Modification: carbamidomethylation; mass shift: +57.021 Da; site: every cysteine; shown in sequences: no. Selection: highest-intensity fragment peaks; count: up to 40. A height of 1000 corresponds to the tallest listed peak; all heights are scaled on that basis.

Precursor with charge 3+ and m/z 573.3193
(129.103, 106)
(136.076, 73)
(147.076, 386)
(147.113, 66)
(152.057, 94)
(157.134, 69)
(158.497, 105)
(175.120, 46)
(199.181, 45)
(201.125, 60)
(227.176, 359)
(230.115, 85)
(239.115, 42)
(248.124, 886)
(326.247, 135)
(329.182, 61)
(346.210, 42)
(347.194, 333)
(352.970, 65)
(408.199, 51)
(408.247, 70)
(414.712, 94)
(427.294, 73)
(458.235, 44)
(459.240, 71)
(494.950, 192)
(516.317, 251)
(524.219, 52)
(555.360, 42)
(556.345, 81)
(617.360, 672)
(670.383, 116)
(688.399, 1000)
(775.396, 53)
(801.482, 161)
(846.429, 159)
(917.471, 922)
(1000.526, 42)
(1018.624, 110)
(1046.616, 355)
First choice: GGVGKTTSSAAIATGLAQK (confidence 0.90)
Modified residues: none
Chemical formula: C72H128N22O26
Calculated monoisotopic mass: 1716.9370 Da
Precursor error: -0.5 ppm
Matched intensity: 50%
Backbone bonds with an ion: 8 of 18
Organism: Escherichia coli
Neutral mass: 1716.936 Da
Residues whose order the peaks leave open: G1-S9, G15-L16, A17-Q18
Ions assigned:
147.11: y1+
346.21: y3+
516.32: y5+
617.36: y6+
688.40: y7+
801.48: y8+
775.40: b9+
846.43: b10+
917.47: b11+
459.24: b11++
129.10: y1-H2O+
329.18: y3-NH3+
670.38: y7-H2O+
414.71: b10-H2O++
230.12: internal SAA

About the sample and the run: In terms of species, the sample is from Escherichia coli. Conditions of this sample: strain: chi1488 (minicell-producing); material: minicells (cell poles); extract: anti-GFP pull-down of MS2-GFP-bound RNA, on-bead tryptic digest. enzyme=trypsin. Instrument = Q Exactive Plus. Peaks come from MaxQuant's processed lists, in which most multiply charged fragments are given as 1+.